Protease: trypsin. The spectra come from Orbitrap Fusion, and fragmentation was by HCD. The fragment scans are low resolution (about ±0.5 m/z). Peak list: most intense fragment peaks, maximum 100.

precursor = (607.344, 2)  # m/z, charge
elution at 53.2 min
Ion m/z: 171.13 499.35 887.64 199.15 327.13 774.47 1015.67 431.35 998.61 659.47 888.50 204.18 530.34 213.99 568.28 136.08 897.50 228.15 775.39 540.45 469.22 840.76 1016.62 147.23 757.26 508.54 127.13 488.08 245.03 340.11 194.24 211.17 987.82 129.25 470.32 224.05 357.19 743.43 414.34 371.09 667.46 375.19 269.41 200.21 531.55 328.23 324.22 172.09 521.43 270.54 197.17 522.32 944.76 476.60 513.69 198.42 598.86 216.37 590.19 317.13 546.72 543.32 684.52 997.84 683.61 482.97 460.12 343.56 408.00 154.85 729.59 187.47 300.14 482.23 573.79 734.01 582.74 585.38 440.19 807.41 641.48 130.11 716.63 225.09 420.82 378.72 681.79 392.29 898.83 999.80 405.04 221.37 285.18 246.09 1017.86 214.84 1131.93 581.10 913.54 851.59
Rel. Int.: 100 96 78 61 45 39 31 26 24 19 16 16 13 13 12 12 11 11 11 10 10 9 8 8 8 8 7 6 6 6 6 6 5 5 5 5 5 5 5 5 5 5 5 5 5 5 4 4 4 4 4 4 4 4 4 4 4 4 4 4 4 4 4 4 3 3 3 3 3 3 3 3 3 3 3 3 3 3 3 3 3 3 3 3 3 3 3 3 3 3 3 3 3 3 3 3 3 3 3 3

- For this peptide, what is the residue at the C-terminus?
  K, lysine.

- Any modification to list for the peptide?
  No, nothing to report.

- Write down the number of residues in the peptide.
  11 residues long.

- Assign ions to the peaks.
  y1+ 147.23, y2+ 204.18, y4+ 431.35, y5+ 530.34, y6+ 659.47, y7+ 774.47, y8+ 887.64, y9+ 1015.67, b2+ 199.15, b3+ 327.13, b6+ 684.52, b8+ 897.50, y4-NH3+ 414.34, y6-H2O+ 641.48, y9-NH3+ 998.61, y9-H2O++ 499.35, b6-NH3+ 667.46, a2+ 171.13, y7+ isotope 775.39, y8+ isotope 888.50, y9-NH3+ isotope 999.80, y9+ isotope 1016.62

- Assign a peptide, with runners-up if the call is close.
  {"VVQLDEVNLGK": 0.99}

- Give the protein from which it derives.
  C4-dicarboxylate ABC transporter (dctP, A0A1S1P477), residues 299 to 309.

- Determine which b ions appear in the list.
  b2, b3, b6 and b8.

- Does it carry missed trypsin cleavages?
  No site was missed.